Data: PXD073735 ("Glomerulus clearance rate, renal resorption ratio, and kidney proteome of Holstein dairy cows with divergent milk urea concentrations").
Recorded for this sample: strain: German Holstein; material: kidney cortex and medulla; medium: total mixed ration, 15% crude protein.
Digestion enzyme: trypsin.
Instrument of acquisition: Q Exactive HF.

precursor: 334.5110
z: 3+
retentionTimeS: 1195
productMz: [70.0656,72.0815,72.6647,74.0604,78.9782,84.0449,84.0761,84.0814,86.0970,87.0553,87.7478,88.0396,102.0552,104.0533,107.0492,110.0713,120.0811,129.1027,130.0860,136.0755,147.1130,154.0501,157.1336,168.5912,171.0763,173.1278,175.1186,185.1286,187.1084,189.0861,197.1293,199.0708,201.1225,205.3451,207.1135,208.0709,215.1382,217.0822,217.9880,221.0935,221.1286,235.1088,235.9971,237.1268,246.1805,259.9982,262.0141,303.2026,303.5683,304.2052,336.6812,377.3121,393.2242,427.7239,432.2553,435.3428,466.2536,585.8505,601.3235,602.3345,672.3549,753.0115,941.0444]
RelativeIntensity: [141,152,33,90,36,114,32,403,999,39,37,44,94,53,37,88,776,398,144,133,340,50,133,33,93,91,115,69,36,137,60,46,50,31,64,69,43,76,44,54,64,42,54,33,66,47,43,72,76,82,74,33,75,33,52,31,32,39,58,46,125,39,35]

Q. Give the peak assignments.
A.
ion	m/z
immonium P	70.07
y1++	74.06
immonium E-H2O	84.04
immonium K-NH3	84.08
immonium L/I	86.10
immonium D	88.04
immonium E	102.06
y1-H2O+	129.10
y1-NH3+	130.09
y1+	147.11
y3++	187.11
a2+	189.09
b2-H2O+	199.07
b2+	217.08
y6++	336.68
y7++	393.22
y6+	672.35

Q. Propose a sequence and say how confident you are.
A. TDIDIAEPK (prob. 0.85)

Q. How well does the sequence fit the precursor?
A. Calculated m/z: 334.5098; error: +3.5 ppm.

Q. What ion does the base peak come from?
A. The signal at m/z 86.0970 is annotated immonium L/I: the immonium ion of leucine or isoleucine.

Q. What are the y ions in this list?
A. y1, y3, y6 and y7.